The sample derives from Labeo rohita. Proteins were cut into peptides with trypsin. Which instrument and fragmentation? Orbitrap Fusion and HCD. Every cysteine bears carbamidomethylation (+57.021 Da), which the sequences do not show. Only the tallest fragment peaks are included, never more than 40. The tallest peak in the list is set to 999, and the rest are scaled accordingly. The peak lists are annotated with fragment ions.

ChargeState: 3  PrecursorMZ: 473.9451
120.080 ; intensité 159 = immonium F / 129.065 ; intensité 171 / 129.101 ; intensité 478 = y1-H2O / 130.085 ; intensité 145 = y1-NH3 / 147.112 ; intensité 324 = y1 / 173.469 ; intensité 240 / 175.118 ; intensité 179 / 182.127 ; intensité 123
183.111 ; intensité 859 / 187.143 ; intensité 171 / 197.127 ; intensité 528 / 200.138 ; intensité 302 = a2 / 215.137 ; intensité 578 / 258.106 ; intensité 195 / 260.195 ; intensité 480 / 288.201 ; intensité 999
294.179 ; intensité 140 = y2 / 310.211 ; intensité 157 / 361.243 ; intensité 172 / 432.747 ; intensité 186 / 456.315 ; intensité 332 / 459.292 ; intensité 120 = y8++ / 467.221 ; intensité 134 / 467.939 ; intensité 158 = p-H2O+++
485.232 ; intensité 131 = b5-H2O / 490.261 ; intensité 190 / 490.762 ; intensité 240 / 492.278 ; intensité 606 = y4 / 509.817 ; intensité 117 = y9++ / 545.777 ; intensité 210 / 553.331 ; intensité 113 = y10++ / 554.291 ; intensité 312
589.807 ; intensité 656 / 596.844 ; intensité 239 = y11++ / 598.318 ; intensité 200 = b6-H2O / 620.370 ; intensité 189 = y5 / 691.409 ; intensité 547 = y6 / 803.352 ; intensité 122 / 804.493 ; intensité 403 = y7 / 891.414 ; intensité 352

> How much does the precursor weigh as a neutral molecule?
With 1.00728 as the proton mass, (m/z − 1.00728) × 3 = 1418.813 Da.

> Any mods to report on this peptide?
The answer is no.

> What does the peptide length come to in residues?
The peptide is 13 residues long.

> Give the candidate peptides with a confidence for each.
QVSSTLLAKPTFK
Estimated confidence: 99%
Competing matches: none found

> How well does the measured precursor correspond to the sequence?
The theoretical m/z is 473.9450, which gives an error of +0.1 ppm.

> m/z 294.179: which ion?
The peak at m/z 294.179 is assigned to y2, which represents the last 2 residues (FK), charge 1+.